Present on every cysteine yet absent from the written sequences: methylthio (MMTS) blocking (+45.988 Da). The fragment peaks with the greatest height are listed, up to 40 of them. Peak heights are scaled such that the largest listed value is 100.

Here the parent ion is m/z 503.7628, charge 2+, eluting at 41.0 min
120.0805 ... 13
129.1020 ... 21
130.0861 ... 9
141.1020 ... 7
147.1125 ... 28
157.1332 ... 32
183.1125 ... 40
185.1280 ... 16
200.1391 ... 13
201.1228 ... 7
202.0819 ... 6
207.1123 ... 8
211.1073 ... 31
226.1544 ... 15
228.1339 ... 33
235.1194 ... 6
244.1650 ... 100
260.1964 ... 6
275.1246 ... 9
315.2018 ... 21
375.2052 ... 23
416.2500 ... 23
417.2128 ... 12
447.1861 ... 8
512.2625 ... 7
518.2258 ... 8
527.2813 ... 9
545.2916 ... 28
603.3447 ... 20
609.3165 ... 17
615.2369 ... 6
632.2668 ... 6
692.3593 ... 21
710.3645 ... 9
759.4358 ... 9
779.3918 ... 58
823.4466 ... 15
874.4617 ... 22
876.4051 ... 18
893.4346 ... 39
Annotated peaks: y1 (147.11); y2 (244.17); y3 (315.20); y4 (416.25); y5 (545.29); y6 (692.36); y7 (779.39); y8 (893.43); b2 (228.13); y1-H2O (129.10); y1-NH3 (130.09); y2-H2O (226.15); y5-H2O (527.28); y8-NH3 (876.41); b2-NH3 (211.11); a2 (200.14); internal-NS (202.08); immonium F (120.08)
Sequence: LNSFETAPK (prob. 99%)
Elemental formula: C45H71N11O15
Monoisotopic mass: 1005.5131 Da
Precursor error: -2.0 ppm
Backbone bonds with an ion: 8 of 8
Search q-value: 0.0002
Neutral mass: 1005.511 Da
Residues whose order the peaks leave open: none

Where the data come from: Sampled organism(s): Marchantia polymorpha. Digested with trypsin. Spectra were acquired by HCD fragmentation; the instrument was Orbitrap Exploris 480.